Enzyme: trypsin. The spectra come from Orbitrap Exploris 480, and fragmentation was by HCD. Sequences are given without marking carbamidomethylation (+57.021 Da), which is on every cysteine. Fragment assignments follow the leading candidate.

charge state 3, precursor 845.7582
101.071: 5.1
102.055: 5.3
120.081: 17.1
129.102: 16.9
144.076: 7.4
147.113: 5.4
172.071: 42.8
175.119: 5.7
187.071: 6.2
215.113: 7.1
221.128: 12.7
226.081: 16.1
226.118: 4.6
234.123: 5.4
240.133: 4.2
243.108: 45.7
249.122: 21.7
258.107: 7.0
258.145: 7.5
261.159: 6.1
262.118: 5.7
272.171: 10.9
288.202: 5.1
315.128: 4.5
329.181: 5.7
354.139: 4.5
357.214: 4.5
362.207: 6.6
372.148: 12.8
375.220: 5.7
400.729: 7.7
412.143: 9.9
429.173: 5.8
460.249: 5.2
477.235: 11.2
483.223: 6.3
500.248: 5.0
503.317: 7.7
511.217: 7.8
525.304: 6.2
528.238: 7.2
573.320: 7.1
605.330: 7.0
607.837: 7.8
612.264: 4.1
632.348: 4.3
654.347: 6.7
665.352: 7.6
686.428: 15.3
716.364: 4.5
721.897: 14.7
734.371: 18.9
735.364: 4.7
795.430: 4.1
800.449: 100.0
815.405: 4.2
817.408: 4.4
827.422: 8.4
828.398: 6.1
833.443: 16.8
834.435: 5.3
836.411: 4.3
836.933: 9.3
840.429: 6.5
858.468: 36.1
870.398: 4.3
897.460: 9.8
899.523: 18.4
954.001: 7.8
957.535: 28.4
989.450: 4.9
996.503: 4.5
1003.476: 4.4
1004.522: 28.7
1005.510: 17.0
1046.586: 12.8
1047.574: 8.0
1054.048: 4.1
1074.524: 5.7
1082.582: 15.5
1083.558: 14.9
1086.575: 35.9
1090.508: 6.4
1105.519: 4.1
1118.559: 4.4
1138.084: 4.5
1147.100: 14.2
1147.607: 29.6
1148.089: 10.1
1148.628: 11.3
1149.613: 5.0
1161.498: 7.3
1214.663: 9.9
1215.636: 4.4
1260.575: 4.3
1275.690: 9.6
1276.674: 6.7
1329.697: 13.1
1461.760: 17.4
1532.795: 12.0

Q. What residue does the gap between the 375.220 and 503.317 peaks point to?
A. gap=128.097; residue=lysine (K); residue mass=128.095

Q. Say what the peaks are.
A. 147.113 -> y1, 375.220 -> y3, 503.317 -> y4, 800.449 -> y7, 400.729 -> y7++, 899.523 -> y8, 1046.586 -> y9, 1275.690 -> y11, 1461.760 -> y13, 1532.795 -> y14, 840.429 -> y15++, 897.460 -> y16++, 954.001 -> y17++, 1004.522 -> y18++, 1054.048 -> y19++, 1082.582 -> y20++, 1147.100 -> y21++, 172.071 -> b2, 243.108 -> b3, 372.148 -> b4, 429.173 -> b5, 528.238 -> b6, 1003.476 -> b10, 1074.524 -> b11, 1260.575 -> b13, 129.102 -> y1-H2O, 258.145 -> y2-H2O, 357.214 -> y3-H2O, 1138.084 -> y21-H2O++, 226.081 -> b3-NH3, 354.139 -> b4-H2O, 412.143 -> b5-NH3, 511.217 -> b6-NH3, 612.264 -> b7-NH3, 144.076 -> a2, 215.113 -> a3, 500.248 -> a6, 187.071 -> internal-EG, 234.123 -> internal-NF-CO, 258.107 -> internal-EQ, 262.118 -> internal-NF, 315.128 -> internal-GEQ, 329.181 -> internal-TLN, 525.304 -> internal-PAEKV, 654.347 -> internal-PAEKVE, 101.071 -> imm(Q), 102.055 -> imm(E), 120.081 -> imm(F), 1147.607 -> y21++ iso1

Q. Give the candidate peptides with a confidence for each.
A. NGAEGVTLNFAGEQTFVPAEKVEK
Conf.: 0.99
Probably co-isolated: TFLDKEVGDLSTLPR, 2+, precursor 845.95. Ions: 175.119 -> y1, 249.122 -> b2, 272.171 -> y2, 362.207 -> b3, 477.235 -> b4, 605.330 -> b5, 734.371 -> b6, 833.443 -> b7, 858.468 -> y8, 957.535 -> y9, 1086.575 -> y10, 1214.663 -> y11, 1329.697 -> y12